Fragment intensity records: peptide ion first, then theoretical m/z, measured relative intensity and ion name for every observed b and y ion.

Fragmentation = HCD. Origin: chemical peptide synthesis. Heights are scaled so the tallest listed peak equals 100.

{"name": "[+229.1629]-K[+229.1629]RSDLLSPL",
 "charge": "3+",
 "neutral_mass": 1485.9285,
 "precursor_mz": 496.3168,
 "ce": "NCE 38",
 "mz_values": [229.1547,473.2977,629.8978,586.3818,529.8398,1058.6722,132.1019,372.2682,415.7843],
 "intensity_values": [100,92,59,44,38,3,2,2,1],
 "ann": ["y(2)+","b(4)++","b(7)++","b(6)++","b(5)++","b(5)+","y(1)+","b(2)++","b(3)++"]}

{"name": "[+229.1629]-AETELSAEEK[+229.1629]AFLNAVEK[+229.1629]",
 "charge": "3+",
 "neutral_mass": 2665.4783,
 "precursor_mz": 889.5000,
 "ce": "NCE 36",
 "mz_values": [376.2757,809.4404,789.4668,882.9746,773.9219,996.5381,505.3183,660.3402,939.5167,1032.0566,604.3867,902.5508,1049.6193,773.4243,739.4608,1120.6564,430.2499,675.4238,803.9821,1060.5360,868.5034,1081.5909,301.2073,1183.6464,1004.0800,1146.1122,860.4563,947.5380,1189.5786,904.0219,1119.1251,931.4934,1068.6013,531.2976,1546.8364],
 "intensity_values": [100,55,54,47,46,44,41,36,34,34,31,31,31,29,28,28,27,27,27,27,26,26,25,22,21,20,19,18,18,15,15,13,13,12,5],
 "ann": ["y(1)+","b(11)++","y(5)+","b(12)++","b(10)++","b(14)++","y(2)+","b(4)+","b(13)++","b(15)++","y(3)+","y(6)+","y(7)+","b(5)+","y(9)++","y(8)+","b(2)+","y(4)+","y(10)++","b(8)+","y(11)++","b(16)++","b(1)+","y(17)++","y(14)++","b(17)++","b(6)+","y(13)++","b(9)+","y(12)++","y(16)++","b(7)+","y(15)++","b(3)+","b(10)+"]}

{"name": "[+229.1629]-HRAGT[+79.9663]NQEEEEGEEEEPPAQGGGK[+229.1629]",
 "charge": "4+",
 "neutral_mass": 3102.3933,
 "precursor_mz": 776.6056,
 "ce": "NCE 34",
 "mz_values": [470.7743,547.3401,1082.4369,843.4886,422.2479,888.8730,940.5413,675.3987,795.8410,1017.9156,490.3187,731.3197,746.4358,953.3943,433.2972,824.3517,376.2757,666.7984,338.2030,602.2771,245.6630],
 "intensity_values": [100,36,16,12,11,11,9,8,8,8,7,6,6,6,5,5,3,3,2,2,1],
 "ann": ["y(8)++","y(4)+","b(16)++","y(7)+","y(7)++","b(13)++","y(8)+","y(5)+","b(11)++","b(15)++","y(3)+","b(10)++","y(6)+","b(14)++","y(2)+","b(12)++","y(1)+","b(9)++","y(5)++","b(8)++","y(3)++"]}

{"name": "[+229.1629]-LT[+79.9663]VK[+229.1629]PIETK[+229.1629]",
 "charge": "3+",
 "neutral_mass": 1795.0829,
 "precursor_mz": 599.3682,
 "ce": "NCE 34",
 "mz_values": [636.9182,490.8009,816.5028,587.3840,343.2543,477.3234,606.3660,524.2683,376.2757,595.8693,660.3906,719.4501,408.7551,623.3367,539.3273],
 "intensity_values": [100,81,57,51,25,22,18,14,12,6,5,4,3,3,1],
 "ann": ["y(7)++","b(4)++","y(5)+","y(6)++","b(1)+","y(2)+","y(3)+","b(2)+","y(1)+","b(6)++","b(7)++","y(4)+","y(5)++","b(3)+","b(5)++"]}

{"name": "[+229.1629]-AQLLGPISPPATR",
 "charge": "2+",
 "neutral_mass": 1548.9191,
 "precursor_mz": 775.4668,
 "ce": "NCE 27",
 "mz_values": [655.4340,895.4996,542.3500,429.2659,301.2073,1009.6243,712.4555,541.3093,175.1190,838.4781,1008.5837,628.3413,922.5923,1249.7263,1121.6677,444.2565,1375.8147,276.1666],
 "intensity_values": [100,78,70,59,54,50,48,45,37,37,33,20,19,15,14,6,5,4],
 "ann": ["b(4)+","y(9)+","b(3)+","b(2)+","b(1)+","b(8)+","b(5)+","y(5)+","y(1)+","y(8)+","y(10)+","y(6)+","b(7)+","y(12)+","y(11)+","y(4)+","b(12)+","y(2)+"]}

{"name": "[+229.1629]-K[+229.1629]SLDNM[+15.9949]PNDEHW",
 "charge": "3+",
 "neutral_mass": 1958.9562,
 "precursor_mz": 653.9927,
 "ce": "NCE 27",
 "mz_values": [451.7892,342.1561,809.9110,745.3897,582.3284,471.1987,205.0972,508.8107,394.2757,878.4404,797.3213,1058.3997,687.8762,294.2177,337.7337],
 "intensity_values": [100,76,72,62,54,42,16,14,12,12,8,8,6,4,4],
 "ann": ["b(4)++","y(2)+","b(10)++","b(9)++","b(6)++","y(3)+","y(1)+","b(5)++","b(3)++","b(11)++","y(6)+","y(8)+","b(8)++","b(1)++","b(2)++"]}

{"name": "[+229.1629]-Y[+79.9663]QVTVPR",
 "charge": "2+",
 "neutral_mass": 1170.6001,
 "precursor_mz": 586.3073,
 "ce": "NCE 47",
 "mz_values": [272.1717,601.2584,175.1190,473.1999,700.3268,371.2401,472.2878,801.3745,571.3562,900.4429],
 "intensity_values": [100,88,72,47,45,18,17,17,8,2],
 "ann": ["y(2)+","b(2)+","y(1)+","b(1)+","b(3)+","y(3)+","y(4)+","b(4)+","y(5)+","b(5)+"]}

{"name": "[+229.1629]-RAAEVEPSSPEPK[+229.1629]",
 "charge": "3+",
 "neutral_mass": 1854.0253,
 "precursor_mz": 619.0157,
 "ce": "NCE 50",
 "mz_values": [473.3285,329.1977,376.2757,657.3881,443.2532,885.4991,386.2713,491.7796,237.1679,699.4238,756.4565,378.7319,528.3455,602.3711,193.6393,264.6764,457.3084,786.4559,535.2956],
 "intensity_values": [100,46,37,36,16,12,10,8,7,7,7,6,6,5,4,4,3,2,1],
 "ann": ["y(2)+","b(4)++","y(1)+","b(4)+","b(6)++","b(6)+","b(1)+","b(7)++","y(2)++","y(4)+","b(5)+","b(5)++","b(3)+","y(3)+","b(1)++","b(3)++","b(2)+","y(5)+","b(8)++"]}